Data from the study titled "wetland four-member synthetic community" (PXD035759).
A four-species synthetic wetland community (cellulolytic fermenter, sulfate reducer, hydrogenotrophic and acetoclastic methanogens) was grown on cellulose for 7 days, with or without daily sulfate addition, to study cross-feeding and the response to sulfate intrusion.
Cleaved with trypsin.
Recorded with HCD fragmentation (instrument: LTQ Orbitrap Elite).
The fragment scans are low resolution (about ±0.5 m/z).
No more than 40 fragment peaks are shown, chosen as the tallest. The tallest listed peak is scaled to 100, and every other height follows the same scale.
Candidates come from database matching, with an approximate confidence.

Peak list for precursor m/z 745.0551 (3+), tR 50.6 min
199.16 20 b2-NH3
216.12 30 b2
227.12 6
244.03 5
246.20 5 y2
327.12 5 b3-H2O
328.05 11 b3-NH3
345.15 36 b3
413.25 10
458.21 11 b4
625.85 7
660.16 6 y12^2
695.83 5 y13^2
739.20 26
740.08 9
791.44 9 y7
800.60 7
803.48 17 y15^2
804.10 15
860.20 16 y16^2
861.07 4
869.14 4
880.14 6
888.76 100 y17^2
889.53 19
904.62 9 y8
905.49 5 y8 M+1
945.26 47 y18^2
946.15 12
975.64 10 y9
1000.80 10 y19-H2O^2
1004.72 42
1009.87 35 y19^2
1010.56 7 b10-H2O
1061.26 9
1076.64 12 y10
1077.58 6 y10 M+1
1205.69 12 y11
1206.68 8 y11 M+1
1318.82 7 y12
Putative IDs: {"TNELGLESAIETALSNSKEVK": 0.99}
Modifications: none
Monoisotopic mass: 2232.1485 Da
Precursor error: -2.3 ppm
Share of listed intensity explained: 71%
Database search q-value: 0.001
Source protein: Outer membrane efflux protein (Ccel_3395, B8I1P8)
Protein positions: 28-48
Species: Ruminiclostridium cellulolyticum
Precursor neutral mass: 2232.143 Da
Cleavage: one end was not made by the enzyme